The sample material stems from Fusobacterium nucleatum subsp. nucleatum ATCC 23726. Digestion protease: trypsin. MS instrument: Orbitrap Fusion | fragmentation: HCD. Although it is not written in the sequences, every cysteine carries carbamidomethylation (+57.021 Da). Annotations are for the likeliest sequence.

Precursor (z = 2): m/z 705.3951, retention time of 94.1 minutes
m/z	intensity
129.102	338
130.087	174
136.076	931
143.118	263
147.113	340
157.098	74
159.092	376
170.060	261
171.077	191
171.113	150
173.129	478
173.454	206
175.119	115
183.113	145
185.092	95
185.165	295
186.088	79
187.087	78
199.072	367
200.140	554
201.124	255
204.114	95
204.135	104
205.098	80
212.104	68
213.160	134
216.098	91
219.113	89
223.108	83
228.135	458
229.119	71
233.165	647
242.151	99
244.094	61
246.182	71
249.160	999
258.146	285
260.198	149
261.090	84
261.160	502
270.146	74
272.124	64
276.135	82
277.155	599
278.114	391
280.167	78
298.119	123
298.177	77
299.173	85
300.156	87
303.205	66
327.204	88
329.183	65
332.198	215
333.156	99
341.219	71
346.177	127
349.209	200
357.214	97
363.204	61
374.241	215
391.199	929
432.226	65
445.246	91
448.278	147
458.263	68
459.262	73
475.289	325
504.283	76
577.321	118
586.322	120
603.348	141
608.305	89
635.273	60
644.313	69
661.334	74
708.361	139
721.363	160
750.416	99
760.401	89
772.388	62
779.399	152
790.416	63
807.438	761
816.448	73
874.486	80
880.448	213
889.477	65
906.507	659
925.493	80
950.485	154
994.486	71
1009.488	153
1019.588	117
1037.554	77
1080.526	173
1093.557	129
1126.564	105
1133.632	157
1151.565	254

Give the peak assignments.
147.113 y1 +K
260.198 y2 +L
374.241 y3 +N
475.289 y4 +T
750.416 y6 +FQ
906.507 y8 +VG
1019.588 y9 +I
1133.632 y10 +N
277.155 b2 +LY
391.199 b3 +N
504.283 b4 +I
603.348 b5 +V
807.438 b7 +GF
129.102 y1-H2O
130.087 y1-NH3
357.214 y3-NH3
458.263 y4-NH3
889.477 y8-NH3
445.246 y8-NH3++
586.322 b5-NH3
790.416 b7-NH3
249.160 a2
363.204 a3
327.204 internal NIV
329.183 internal TNL
333.156 internal GFQ
432.226 internal VGFQ
136.076 Imm-Y

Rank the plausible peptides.
LYNIVGFQTNLK (prob. 0.99)

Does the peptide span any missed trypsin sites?
Missed sites: 0.

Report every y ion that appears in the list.
y1, y2, y3, y4, y6, y8, y9 and y10.

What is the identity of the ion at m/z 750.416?
The ion at m/z 750.416 is y6, corresponding to the last 6 residues (FQTNLK), charge 1+.

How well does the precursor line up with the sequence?
m/z calculated: 705.3930. Resulting error: +3.0 ppm.